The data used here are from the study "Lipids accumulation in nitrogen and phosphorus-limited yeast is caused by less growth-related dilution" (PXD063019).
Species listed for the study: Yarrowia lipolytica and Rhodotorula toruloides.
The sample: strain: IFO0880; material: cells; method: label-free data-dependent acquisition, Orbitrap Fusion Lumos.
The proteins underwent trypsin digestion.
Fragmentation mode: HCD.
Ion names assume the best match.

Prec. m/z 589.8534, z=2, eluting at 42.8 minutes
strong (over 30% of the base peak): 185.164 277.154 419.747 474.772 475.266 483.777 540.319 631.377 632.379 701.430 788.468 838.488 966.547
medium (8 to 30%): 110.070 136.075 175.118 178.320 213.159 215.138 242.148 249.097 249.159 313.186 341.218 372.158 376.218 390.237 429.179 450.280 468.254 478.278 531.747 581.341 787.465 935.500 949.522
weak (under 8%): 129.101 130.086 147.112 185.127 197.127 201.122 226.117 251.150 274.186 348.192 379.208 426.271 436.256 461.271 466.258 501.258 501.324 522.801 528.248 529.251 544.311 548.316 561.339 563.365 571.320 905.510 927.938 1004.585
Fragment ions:
mz,ion
175.118,y1 +R
274.186,y2 +V
701.430,y6
838.488,y7 +H
419.747,y7 2+
966.547,y8 +Q
483.777,y8 2+
540.319,y9 2+ +L
213.159,b2 +VL
341.218,b3 +Q
478.278,b4 +H
905.510,b8
1004.585,b9 +V
571.320,y5-NH3
949.522,y8-NH3
474.772,y8-H2O 2+
475.266,y8-NH3 2+
185.164,a2
450.280,a4
581.341,prec-NH3 2+
201.122,internal LS
242.148,internal LQ
251.150,internal HL
379.208,internal LQH
110.070,immonium H
Candidates:
1. VLQHLSNLVR (0.99)
Mods: none | Chemical formula: C52H91N17O14 | Mass error: -0.8 ppm | Share of listed intensity explained: 60%